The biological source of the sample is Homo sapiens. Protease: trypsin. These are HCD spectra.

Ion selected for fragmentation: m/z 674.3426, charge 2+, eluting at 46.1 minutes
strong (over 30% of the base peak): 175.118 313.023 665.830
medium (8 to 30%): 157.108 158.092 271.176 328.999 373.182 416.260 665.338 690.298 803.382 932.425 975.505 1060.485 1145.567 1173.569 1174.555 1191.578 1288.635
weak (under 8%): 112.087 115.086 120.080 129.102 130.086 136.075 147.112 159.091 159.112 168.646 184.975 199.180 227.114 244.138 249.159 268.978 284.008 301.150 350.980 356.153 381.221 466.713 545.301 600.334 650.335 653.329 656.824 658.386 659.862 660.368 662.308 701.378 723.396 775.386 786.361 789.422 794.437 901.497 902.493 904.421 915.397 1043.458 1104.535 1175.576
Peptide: RSQ(deam)WMLEQLR (99%)
Theoretical neutral mass: 1346.6765 Da
Cleavages seen: 9 of 9
Source protein: Syntaxin-binding protein 6 (STXBP6, Q8NFX7)
Taxon: Homo sapiens
Order not fixed by the main ion series: none
Explained peaks: 112.087: R-NH3 immonium | 157.108: y1-H2O | 158.092: y1-NH3 | 159.091: W immonium | 175.118: y1 | 227.114: b2-NH3 | 244.138: b2 | 271.176: y2-NH3 | 356.153: b3-NH3 | 373.182: b3 | 416.260: y3 | 466.713: b7(2+) | 545.301: y4 | 658.386: y5 | 662.308: a5 | 665.338: precursor-H2O(2+) | 665.830: precursor-NH3(2+) | 690.298: b5 | 775.386: a6 | 786.361: b6-NH3 | 789.422: y6 | 803.382: b6 | 915.397: b7-NH3 | 932.425: b7 | 975.505: y7 | 1043.458: b8-NH3 | 1060.485: b8 | 1104.535: y8 | 1145.567: a9 | 1173.569: b9 | 1174.555: y9-NH3 | 1191.578: y9